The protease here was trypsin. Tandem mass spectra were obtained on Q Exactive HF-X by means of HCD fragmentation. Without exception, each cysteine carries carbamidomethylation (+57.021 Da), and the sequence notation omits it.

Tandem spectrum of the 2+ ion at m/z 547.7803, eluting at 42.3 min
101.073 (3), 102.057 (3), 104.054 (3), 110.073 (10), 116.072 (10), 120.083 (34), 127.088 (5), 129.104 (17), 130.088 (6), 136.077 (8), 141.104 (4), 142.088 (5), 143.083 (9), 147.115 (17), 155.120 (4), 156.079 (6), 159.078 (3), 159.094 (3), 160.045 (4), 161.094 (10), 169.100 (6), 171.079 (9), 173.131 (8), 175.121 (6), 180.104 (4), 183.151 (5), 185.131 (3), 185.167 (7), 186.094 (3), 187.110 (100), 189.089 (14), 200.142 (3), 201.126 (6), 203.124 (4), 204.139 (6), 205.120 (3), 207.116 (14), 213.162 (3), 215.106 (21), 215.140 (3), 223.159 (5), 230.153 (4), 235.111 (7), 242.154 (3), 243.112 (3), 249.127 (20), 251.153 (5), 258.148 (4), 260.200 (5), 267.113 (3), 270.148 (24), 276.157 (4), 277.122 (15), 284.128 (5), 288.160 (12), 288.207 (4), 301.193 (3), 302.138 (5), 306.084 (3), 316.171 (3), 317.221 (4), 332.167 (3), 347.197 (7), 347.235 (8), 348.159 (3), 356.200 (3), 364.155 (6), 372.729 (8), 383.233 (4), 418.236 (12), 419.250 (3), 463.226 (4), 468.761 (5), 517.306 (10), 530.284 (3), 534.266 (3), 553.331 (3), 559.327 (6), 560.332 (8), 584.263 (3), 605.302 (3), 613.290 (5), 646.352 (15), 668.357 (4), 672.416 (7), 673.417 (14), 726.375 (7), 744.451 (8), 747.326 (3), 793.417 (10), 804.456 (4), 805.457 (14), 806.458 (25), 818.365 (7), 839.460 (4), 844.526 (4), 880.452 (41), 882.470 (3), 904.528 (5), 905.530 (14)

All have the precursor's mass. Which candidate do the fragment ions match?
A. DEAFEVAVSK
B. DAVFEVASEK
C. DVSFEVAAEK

Candidate C, DVSFEVAAEK.

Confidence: firm, 99%
Peak annotations: 187.110 a2, 880.452 y8, 120.083 imm. F, 215.106 b2, 129.104 y1-H2O, 147.115 y1, 646.352 y6, 418.236 y4, 517.306 y5, 793.417 y7, 347.197 y3, 364.155 SFE internal, 130.088 y1-NH3, 284.128 b3-H2O, 302.138 b3, 276.157 y2, 258.148 y2-H2O, 463.226 VSFE internal, 242.154 VAA internal, 102.057 imm. E